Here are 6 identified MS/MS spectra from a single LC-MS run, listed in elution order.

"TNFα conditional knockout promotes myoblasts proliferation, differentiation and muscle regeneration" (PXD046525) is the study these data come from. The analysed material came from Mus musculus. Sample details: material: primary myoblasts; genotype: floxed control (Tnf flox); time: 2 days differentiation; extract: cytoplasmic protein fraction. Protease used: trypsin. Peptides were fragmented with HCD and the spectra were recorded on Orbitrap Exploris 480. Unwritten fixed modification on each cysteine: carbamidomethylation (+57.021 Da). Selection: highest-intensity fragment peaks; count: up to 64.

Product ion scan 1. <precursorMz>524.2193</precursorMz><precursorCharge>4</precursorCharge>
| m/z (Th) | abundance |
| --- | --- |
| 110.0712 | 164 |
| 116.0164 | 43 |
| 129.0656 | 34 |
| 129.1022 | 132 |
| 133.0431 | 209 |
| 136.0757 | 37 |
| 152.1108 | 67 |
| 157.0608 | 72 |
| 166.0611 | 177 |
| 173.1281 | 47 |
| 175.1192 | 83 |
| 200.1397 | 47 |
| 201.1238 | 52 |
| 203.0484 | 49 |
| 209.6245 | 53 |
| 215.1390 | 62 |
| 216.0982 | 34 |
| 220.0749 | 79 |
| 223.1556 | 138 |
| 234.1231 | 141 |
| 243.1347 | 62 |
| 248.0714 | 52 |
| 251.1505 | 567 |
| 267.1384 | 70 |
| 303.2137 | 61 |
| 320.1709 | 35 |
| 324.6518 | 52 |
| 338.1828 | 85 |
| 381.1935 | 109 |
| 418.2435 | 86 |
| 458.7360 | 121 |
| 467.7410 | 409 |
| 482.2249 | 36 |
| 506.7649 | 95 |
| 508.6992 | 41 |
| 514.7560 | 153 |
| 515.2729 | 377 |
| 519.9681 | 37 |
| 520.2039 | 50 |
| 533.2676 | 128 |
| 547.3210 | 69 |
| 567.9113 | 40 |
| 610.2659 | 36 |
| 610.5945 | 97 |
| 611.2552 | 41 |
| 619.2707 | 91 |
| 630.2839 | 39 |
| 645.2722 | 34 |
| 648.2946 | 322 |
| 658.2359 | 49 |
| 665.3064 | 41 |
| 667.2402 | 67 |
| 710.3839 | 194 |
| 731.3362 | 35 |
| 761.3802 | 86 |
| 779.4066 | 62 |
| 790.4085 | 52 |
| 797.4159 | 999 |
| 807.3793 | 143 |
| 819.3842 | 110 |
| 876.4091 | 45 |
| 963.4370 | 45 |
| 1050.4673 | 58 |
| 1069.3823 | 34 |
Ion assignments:
  303.2137 y2
  152.1108 y2^2+
  418.2435 y3
  209.6245 y3^2+
  533.2676 y4
  267.1384 y4^2+
  648.2946 y5
  324.6518 y5^2+
  761.3802 y6
  381.1935 y6^2+
  876.4091 y7
  963.4370 y8
  482.2249 y8^2+
  1050.4673 y9
  645.2722 y16^3+
  248.0714 b2
  667.2402 b11^2+
  129.1022 y1-H2O
  630.2839 y5-H2O
  658.2359 b11-H2O^2+
  133.0431 a1
  220.0749 a2
  519.9681 p-NH3^4+
  110.0712 Imm-H
Assignment: CSQEEHCLSSDLDDDRK, 99%

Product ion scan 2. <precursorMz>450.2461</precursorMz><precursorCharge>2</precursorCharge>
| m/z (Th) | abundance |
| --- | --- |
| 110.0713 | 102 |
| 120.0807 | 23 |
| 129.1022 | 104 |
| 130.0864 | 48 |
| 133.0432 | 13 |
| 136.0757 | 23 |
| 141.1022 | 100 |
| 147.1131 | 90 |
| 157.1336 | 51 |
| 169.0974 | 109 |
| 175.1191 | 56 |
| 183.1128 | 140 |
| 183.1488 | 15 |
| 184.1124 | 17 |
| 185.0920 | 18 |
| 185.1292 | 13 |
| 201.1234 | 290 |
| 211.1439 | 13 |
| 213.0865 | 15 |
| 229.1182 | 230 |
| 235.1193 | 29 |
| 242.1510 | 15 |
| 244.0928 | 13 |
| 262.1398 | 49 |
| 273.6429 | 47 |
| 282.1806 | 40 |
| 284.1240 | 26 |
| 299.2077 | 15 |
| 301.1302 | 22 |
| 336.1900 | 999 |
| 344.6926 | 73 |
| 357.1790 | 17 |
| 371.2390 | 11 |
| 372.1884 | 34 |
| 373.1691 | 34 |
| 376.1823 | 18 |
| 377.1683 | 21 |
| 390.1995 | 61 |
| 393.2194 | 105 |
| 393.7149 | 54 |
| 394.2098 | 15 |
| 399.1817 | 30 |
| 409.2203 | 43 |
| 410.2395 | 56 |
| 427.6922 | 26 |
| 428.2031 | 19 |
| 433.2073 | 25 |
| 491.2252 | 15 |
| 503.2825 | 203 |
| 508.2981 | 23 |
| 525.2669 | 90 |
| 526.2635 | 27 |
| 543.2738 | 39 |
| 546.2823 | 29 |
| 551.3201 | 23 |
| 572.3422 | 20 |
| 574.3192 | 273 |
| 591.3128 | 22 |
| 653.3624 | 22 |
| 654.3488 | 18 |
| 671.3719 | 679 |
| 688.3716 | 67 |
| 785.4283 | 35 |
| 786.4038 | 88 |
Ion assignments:
  147.1131 y1
  262.1398 y2
  390.1995 y3
  503.2825 y4
  574.3192 y5
  671.3719 y6
  336.1900 y6^2+
  786.4038 y7
  229.1182 b2
  129.1022 y1-H2O
  130.0864 y1-NH3
  372.1884 y3-H2O
  373.1691 y3-NH3
  653.3624 y6-H2O
  654.3488 y6-NH3
  201.1234 a2
  141.1022 internal PA-CO
  157.1336 internal AL-CO
  169.0974 internal PA
  185.0920 internal DP-CO
  185.1292 internal AL
  213.0865 internal DP
  242.1510 internal LQ
  244.0928 internal QD
  282.1806 internal PAL
  284.1240 internal DPA
  357.1790 internal LQD
  410.2395 internal PALQ
  525.2669 internal PALQD
Assignment: LDPALQDK, 99%

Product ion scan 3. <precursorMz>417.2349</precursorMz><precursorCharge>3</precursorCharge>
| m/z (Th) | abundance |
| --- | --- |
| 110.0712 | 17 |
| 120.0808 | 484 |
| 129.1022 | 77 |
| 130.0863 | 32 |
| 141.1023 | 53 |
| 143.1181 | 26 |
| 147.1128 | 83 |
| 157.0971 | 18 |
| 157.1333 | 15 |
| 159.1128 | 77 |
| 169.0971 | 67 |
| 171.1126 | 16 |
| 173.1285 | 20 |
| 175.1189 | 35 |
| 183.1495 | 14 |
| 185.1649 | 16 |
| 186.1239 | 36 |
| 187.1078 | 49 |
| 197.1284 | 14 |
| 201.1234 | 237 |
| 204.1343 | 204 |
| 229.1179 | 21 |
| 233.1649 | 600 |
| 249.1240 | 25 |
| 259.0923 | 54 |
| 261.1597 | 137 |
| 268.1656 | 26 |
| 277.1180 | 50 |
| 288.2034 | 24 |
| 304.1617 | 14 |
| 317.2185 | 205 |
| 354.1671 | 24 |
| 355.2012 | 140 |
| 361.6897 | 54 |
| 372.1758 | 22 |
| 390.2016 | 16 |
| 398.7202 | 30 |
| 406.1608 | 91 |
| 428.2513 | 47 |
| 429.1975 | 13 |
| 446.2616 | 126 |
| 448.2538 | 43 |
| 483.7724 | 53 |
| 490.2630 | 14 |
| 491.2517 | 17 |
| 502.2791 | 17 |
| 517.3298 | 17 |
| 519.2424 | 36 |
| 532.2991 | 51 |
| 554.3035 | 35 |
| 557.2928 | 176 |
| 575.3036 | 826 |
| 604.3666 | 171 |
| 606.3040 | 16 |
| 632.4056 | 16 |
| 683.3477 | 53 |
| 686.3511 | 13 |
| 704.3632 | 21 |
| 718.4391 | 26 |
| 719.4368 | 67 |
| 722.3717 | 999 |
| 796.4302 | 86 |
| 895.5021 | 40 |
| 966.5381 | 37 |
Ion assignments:
  175.1189 y1
  304.1617 y2
  554.3035 y4
  683.3477 y5
  796.4302 y6
  398.7202 y6^2+
  895.5021 y7
  448.2538 y7^2+
  966.5381 y8
  483.7724 y8^2+
  532.2991 y9^2+
  187.1078 b2
  355.2012 b4
  169.0971 b2-H2O
  159.1128 a2
  110.0712 Imm-H
Assignment: VSPAVIEHLER, 90%
Probably co-isolated: LFEELGK, charge 2, m/z 418.23; its peaks: y1 147.1128, y2 204.1343, b2 261.1597, y3 317.2185, b3 390.2016, y4 446.2616, b4 519.2424, y5 575.3036, y6 722.3717

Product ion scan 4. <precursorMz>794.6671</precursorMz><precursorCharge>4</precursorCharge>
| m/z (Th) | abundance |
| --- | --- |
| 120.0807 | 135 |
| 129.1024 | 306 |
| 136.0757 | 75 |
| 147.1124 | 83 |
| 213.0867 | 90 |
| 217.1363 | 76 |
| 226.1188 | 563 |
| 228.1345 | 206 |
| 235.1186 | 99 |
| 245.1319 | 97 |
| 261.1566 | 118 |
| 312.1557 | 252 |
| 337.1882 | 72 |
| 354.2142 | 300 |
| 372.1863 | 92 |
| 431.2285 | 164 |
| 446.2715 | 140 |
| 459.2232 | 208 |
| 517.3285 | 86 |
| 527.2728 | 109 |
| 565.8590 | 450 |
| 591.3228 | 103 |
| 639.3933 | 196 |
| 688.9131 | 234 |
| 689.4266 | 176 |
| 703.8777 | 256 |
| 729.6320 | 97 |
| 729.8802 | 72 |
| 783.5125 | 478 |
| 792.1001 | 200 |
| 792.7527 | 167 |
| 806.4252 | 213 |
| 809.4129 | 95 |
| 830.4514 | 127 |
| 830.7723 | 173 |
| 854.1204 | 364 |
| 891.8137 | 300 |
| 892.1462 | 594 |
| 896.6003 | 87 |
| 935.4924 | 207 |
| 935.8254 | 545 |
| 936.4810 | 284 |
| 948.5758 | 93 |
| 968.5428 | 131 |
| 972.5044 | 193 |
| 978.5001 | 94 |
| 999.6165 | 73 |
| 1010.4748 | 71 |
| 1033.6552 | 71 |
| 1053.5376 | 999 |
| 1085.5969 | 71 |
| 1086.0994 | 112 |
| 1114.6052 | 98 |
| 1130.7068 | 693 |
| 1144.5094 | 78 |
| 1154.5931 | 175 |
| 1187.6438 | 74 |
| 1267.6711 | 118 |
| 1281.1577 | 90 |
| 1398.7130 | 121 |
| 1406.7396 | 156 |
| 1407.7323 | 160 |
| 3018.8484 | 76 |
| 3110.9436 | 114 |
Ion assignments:
  446.2715 y4
  809.4129 y7
  1053.5376 y9
  527.2728 y9^2+
  591.3228 y10^2+
  1406.7396 y12
  703.8777 y12^2+
  968.5428 y17^2+
  1085.5969 y19^2+
  1187.6438 y21^2+
  792.1001 y21^3+
  854.1204 y23^3+
  891.8137 y24^3+
  935.4924 y25^3+
  372.1863 b4
  226.1188 b3-H2O
  354.2142 internal PQK
  120.0807 Imm-F
  892.1462 y24^3+ 13C
  935.8254 y25^3+ 13C
  1086.0994 y19^2+ 13C
  1407.7323 y12 13C
Assignment: GSVQMLADFGPHGVLFLPQKPFFTDGTLR, 90%

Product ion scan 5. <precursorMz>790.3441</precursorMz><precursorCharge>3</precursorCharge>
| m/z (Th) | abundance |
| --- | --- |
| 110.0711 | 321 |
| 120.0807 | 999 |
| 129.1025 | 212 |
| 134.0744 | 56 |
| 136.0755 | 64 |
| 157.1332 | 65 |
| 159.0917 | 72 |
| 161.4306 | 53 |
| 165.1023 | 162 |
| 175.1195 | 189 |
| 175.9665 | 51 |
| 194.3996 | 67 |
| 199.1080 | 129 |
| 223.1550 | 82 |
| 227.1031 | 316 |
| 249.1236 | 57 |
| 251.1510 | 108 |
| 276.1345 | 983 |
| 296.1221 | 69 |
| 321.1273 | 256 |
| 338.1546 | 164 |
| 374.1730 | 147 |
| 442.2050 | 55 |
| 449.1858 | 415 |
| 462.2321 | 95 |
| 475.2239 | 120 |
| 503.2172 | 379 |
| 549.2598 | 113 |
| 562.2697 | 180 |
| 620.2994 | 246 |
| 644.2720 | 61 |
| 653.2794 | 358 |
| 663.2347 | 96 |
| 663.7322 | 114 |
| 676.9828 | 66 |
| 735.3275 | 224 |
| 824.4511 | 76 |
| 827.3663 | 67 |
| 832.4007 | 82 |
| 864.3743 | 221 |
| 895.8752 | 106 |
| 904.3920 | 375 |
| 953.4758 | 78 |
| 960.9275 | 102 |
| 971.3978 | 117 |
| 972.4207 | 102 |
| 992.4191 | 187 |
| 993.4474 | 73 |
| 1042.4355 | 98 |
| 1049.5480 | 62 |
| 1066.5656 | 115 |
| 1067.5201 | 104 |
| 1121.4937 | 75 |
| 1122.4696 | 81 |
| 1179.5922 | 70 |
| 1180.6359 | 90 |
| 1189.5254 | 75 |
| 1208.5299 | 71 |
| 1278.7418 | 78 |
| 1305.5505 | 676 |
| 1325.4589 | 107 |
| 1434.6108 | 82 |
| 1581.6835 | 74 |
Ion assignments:
  175.1195 y1
  462.2321 y4
  549.2598 y5
  620.2994 y6
  735.3275 y7
  864.3743 y8
  992.4191 y9
  1305.5505 y12
  653.2794 y12^2+
  1434.6108 y13
  1581.6835 y14
  904.3920 y16^2+
  960.9275 y17^2+
  321.1273 b2
  449.1858 b3
  562.2697 b4
  374.1730 y3-NH3
  644.2720 y12-H2O^2+
  895.8752 y16-NH3^2+
  199.1080 internal PE-CO
  227.1031 internal PE
  276.1345 internal FQ
  503.2172 internal PEFE
  120.0807 Imm-F
Assignment: (+42.01)-MFQIPEFEPSEQEDASATDR, 99%

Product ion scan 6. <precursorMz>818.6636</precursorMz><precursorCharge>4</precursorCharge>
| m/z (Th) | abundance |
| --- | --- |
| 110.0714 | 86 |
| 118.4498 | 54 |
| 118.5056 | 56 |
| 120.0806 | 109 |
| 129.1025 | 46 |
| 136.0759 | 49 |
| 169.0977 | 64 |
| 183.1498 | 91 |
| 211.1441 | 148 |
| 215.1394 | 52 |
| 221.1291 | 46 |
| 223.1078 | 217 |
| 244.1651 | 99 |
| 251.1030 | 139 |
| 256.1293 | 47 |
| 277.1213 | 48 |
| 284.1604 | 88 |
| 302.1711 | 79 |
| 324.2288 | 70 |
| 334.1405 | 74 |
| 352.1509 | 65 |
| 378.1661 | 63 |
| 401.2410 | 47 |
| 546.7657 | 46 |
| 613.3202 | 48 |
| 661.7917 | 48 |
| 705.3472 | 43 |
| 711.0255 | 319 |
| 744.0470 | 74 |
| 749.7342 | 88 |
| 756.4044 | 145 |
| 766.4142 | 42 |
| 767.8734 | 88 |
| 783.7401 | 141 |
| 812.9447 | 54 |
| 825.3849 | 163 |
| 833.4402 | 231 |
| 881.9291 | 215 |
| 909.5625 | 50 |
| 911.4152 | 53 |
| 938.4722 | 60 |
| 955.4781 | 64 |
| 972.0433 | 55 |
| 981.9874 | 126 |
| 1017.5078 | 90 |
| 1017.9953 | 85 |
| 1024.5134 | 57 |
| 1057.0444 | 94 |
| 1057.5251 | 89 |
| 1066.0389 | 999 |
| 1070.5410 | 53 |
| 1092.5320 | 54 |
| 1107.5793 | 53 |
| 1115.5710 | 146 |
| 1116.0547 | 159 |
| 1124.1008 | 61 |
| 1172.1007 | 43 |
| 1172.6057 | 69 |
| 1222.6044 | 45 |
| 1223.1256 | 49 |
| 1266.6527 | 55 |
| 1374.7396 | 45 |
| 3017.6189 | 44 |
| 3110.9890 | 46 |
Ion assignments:
  955.4781 y10
  1092.5320 y11
  546.7657 y11^2+
  661.7917 y13^2+
  767.8734 y15^2+
  825.3849 y16^2+
  881.9291 y17^2+
  938.4722 y18^2+
  981.9874 y19^2+
  1017.5078 y20^2+
  1066.0389 y21^2+
  711.0255 y21^3+
  1115.5710 y22^2+
  744.0470 y22^3+
  1172.1007 y23^2+
  251.1030 b2
  352.1509 b3
  1057.5251 y21-NH3^2+
  334.1405 b3-H2O
  911.4152 b8-H2O
  223.1078 a2
  169.0977 internal PA
  215.1394 internal TL
  256.1293 internal PAS
  277.1213 internal FE
  284.1604 internal LST-H2O
  302.1711 internal LST
  378.1661 internal TFE
  401.2410 internal STLV
  110.0714 Imm-H
  120.0806 Imm-F
  136.0759 Imm-Y
  1172.6057 y23^2+ 13C
Assignment: SYTFELSTLVPASILDLVDDHHGSGGGQTVR, 90%